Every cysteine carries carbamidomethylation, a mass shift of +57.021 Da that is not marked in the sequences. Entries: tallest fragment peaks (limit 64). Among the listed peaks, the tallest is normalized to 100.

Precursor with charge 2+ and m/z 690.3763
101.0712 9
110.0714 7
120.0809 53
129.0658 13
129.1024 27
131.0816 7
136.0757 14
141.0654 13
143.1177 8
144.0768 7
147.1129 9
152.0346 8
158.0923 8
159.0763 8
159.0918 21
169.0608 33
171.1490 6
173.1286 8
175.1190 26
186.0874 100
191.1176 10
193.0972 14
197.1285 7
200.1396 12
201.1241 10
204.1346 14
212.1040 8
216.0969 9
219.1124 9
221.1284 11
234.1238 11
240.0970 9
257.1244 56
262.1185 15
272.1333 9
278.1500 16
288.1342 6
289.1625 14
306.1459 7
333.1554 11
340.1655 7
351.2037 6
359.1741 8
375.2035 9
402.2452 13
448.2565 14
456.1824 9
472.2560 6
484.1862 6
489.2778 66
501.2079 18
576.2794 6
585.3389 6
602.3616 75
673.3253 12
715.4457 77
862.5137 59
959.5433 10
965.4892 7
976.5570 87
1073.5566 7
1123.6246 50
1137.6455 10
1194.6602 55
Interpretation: GQAFNFLLSLNR [99%]
Modifications: none
Elemental formula: C63H98N18O17
Theoretical neutral mass: 1378.7357 Da
Explained intensity: 72%
Measured neutral mass: 1378.738 Da
Order not fixed by the main ion series: G1-Q2
Labelled peaks:
* 101.0712 = immonium Q
* 120.0809 = immonium F
* 158.0923 = a2
* 169.0608 = b2-NH3
* 173.1286 = internal LS-CO
* 175.1190 = y1
* 186.0874 = b2
* 191.1176 = internal AF-CO
* 201.1241 = internal LS
* 219.1124 = internal AF
* 234.1238 = internal FN-CO
* 240.0970 = b3-NH3
* 257.1244 = b3
* 262.1185 = internal FN
* 272.1333 = y2-NH3
* 289.1625 = y2
* 333.1554 = internal AFN
* 375.2035 = internal NFL
* 402.2452 = y3
* 472.2560 = y4-NH3
* 489.2778 = y4
* 501.2079 = b5-NH3
* 585.3389 = y5-NH3
* 602.3616 = y5
* 715.4457 = y6
* 862.5137 = y7
* 976.5570 = y8
* 1123.6246 = y9
* 1194.6602 = y10

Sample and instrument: Sample source (organism): Equus caballus. Sample details: material: embryo (conceptus). Digest: trypsin. MS2 spectra: HCD, acquired on Q Exactive HF.